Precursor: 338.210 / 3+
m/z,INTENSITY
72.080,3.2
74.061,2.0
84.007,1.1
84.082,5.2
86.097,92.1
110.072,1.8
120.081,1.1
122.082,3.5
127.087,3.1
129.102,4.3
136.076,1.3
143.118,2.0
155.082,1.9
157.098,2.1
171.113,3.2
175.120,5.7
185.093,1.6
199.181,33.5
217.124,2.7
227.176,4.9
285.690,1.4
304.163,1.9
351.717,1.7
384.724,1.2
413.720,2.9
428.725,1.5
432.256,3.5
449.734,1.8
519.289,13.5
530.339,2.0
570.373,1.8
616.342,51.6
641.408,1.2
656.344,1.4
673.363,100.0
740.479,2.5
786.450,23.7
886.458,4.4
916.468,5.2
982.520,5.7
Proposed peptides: {"LIIGPSKER": "confident"}
Formula: C45H81N13O13 | Theoretical neutral mass: 1011.6077 Da | Share of listed intensity explained: 87% | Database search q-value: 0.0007 | Source protein: La-related protein 4B (LARP4B, Q92615) | Position in protein: 557-565 | Taxon: Homo sapiens | Observed mass: 1011.608 Da
Peaks accounted for:
84.082 immonium K-NH3
86.097 immonium L/I
127.087 int. GP-CO
143.118 int. IG-CO
155.082 int. GP
157.098 int. PS-CO
171.113 int. IG
175.120 y1
185.093 int. PS
199.181 a2
227.176 b2
304.163 y2
384.724 y7-H2O++
432.256 y3
519.289 y4
616.342 y5
673.363 y6
786.450 y7

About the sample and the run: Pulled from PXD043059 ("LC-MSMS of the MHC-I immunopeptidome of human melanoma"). The sample comes from Homo sapiens. Sample conditions: extract: MHC class I immunoprecipitated peptides. The peptides were analyzed without enzymatic digestion. Tandem mass spectra were obtained on orbitrap.